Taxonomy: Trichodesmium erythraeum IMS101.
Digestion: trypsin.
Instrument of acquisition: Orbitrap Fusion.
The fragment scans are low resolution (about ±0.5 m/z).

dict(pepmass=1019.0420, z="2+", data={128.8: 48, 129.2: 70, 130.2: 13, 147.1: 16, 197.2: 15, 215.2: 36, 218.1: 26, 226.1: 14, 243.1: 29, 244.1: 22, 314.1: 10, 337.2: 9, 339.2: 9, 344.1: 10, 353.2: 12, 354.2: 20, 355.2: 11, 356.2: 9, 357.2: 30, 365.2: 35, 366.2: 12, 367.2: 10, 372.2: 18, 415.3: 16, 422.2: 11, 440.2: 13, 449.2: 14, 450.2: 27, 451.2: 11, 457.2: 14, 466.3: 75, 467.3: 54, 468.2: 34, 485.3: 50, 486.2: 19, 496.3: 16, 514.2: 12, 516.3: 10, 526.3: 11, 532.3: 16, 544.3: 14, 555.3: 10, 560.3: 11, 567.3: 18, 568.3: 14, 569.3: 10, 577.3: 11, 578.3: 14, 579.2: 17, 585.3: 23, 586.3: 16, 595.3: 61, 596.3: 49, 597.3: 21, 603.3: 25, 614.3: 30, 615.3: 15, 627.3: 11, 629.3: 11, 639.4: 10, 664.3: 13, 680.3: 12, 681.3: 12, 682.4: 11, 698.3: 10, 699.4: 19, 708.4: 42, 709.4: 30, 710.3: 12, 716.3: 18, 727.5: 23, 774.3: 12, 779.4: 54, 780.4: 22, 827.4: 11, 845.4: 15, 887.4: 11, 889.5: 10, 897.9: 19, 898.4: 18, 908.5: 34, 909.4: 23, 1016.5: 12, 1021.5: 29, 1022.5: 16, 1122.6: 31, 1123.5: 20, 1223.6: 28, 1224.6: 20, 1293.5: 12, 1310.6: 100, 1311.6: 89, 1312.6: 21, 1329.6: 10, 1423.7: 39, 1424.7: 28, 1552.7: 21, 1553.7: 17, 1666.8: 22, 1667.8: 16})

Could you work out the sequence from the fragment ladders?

Precursor m/z 1019.0420 at 2+ works out to 2036.069 Da neutral mass.

y series, read from the C-terminus, beginning at water plus a proton (19.018):
y1 147.1: +128.1 = K/Q
y2 218.1: +71.0 = A
y3 365.2: +147.1 = F
y4 466.3: +101.1 = T
y5 595.3: +129.0 = E
y6 708.4: +113.1 = L/I
y7 779.4: +71.0 = A
y8 908.5: +129.1 = E
y9 1021.5: +113.0 = L/I
y10 1122.6: +101.1 = T
y11 1223.6: +101.0 = T
y12 1310.6: +87.0 = S
y13 1423.7: +113.1 = L/I
y14 1552.7: +129.0 = E
y15 1666.8: +114.1 = N
Final y -> MH+: 370.3 = an unassigned stretch

Here is the b series, read from the N-terminus and starting from a proton (1.007):
b2 243.1: +242.1 = perhaps E + L/I, or K/Q + N (order unknown)
b4 485.3: +242.2 = perhaps E + L/I, or K/Q + N (order unknown)
b5 614.3: +129.0 = E
b6 727.5: +113.2 = L/I
b ion 1016.5: +289.0 = perhaps C(+57.02) + E (order unknown)
b ion 1329.6: +313.1 = an unassigned stretch

b 243.1 plus y 1666.8 differs from the neutral mass plus two protons by 128.2 = K/Q

So far the sequence reads {242.1}(K/Q)NELSTTLEALETFA(K/Q), with masses in place of the unread parts. Mass does not tell L from I, so L stands for either.

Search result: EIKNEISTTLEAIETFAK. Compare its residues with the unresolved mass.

The gap of 242.1 is EI, calculated 242.127.
The peptide's calculated mass is 2036.068 Da.

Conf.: high
Peak identities: y1 = 147.1; y2 = 218.1; y3 = 365.2; y4 = 466.3; y5 = 595.3; y6 = 708.4; y7 = 779.4; y8 = 908.5; y9 = 1021.5; y10 = 1122.6; y11 = 1223.6; y12 = 1310.6; y13 = 1423.7; y14 = 1552.7; y15 = 1666.8; b2 = 243.1; b4 = 485.3; b5 = 614.3; b6 = 727.5; b9 = 1016.5; b12 = 1329.6; y4-NH3 = 449.2; y5-H2O = 577.3; y5-NH3 = 578.3; b3-H2O = 353.2; b3-NH3 = 354.2; b8-NH3 = 898.4; a2 = 215.2; a4 = 457.2; a6 = 699.4; a8 = 887.4; y3 isotope = 366.2; b4 isotope = 486.2; b5 isotope = 615.3; y7 isotope = 780.4; y8 isotope = 909.4; y9 isotope = 1022.5; y10 isotope = 1123.5; y11 isotope = 1224.6; y12 isotope = 1311.6; y14 isotope = 1553.7; y15 isotope = 1667.8